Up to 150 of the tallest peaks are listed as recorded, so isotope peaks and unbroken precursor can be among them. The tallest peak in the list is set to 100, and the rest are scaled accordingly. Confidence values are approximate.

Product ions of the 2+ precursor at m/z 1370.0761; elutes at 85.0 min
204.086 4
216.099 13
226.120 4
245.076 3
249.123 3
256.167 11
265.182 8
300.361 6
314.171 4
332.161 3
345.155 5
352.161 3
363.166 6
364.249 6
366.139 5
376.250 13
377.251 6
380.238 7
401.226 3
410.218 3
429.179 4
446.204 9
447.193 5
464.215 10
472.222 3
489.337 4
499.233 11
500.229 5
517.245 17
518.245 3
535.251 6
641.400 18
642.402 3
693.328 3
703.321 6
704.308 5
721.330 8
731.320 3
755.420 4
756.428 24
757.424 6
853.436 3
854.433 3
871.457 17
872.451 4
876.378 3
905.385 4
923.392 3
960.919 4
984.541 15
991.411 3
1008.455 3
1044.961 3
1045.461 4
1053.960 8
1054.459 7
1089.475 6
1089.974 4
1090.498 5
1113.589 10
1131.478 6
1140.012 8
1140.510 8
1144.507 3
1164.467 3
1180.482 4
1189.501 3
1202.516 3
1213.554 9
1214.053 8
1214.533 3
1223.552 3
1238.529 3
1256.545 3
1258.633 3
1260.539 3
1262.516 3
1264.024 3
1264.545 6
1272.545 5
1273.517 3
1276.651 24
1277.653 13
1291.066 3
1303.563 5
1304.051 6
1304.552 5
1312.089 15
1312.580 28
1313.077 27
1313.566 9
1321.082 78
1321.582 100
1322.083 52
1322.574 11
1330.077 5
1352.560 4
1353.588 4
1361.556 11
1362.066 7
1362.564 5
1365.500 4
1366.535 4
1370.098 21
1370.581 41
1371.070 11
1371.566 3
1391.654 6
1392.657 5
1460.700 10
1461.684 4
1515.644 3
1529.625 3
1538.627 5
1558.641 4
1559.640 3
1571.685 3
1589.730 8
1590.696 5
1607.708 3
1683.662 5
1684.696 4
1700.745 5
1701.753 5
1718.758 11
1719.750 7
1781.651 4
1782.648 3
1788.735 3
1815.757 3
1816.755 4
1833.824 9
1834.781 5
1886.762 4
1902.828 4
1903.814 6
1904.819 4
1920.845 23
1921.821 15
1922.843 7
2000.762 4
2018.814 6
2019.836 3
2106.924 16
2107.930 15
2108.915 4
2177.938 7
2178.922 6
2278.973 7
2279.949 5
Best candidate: NTFTAWSDEES(ph)DYEIDDR(+6)DVNK(+4)
Certainty: almost certain
Precursor error: +4.0 ppm
Intensity explained: 59%
Cleavages seen: 15 of 21
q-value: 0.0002
Protein match: La-related protein 1 (LARP1, Q6PKG0)
Protein positions: 621-642
Protein's organism: Homo sapiens
Precursor neutral mass: 2738.138 Da
Fragment ions:
y2 265.182
y3 364.249
y5 641.400
y6 756.428
y7 871.457
y8 984.541
y9 1113.589
y10 1276.651
y11 1391.654
y14 1816.755
y16 2018.814
y20^2 1262.516
b2 216.099
b3 363.166
b4 464.215
b5 535.251
b6 721.330
b8 923.392
y7-18 853.436
y10-18 1258.633
y12-98 1460.700
y13-98 1589.730
y14-98 1718.758
y15-98 1833.824
y16-98 1920.845
y16-98^2 960.919
y17-98 2106.924
y17-98^2 1053.960
y18-98 2177.938
y18-98^2 1089.475
y19-98 2278.973
y19-98^2 1140.012
y19-17^2 1180.482
y20-98^2 1213.554
b3-18 345.155
b4-18 446.204
b4-17 447.193
b5-18 517.245
b6-18 703.321
b6-17 704.308
b8-18 905.385
b10-17 1164.467
b17-98 2000.762
precursor-98^2 1321.082
precursor-17^2 1361.556
int(DE) 245.076
int(TF) 249.123
b5-18 13C 518.245
y5 13C 642.402
y6 13C 757.424
y7-18 13C 854.433
y17-98^2 13C 1054.459
y18-98^2 13C 1089.974
y19-98^2 13C 1140.510
y20-98^2 13C 1214.053
y10 13C 1277.653
precursor-98^2 13C 1321.582
precursor-98^2 13C2 1322.083
precursor-98^2 13C3 1322.574
precursor-17^2 13C 1362.066
precursor-17^2 13C2 1362.564
y11 13C 1392.657
y14-98 13C 1719.750
y17-98 13C 2107.930

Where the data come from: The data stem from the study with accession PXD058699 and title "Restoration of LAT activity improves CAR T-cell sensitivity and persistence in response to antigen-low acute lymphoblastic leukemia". The sample comes from Homo sapiens. Conditions of this sample: strain: Jurkat (CD22BBz CAR clone) co-incubated with NALM6; material: cells; time: 15 min co-incubation; extract: phosphopeptides (TiO2 and Fe-NTA enrichment); fraction: high pH fraction 6. The protease here was trypsin. Spectra from Q Exactive HF-X, fragmentation method HCD.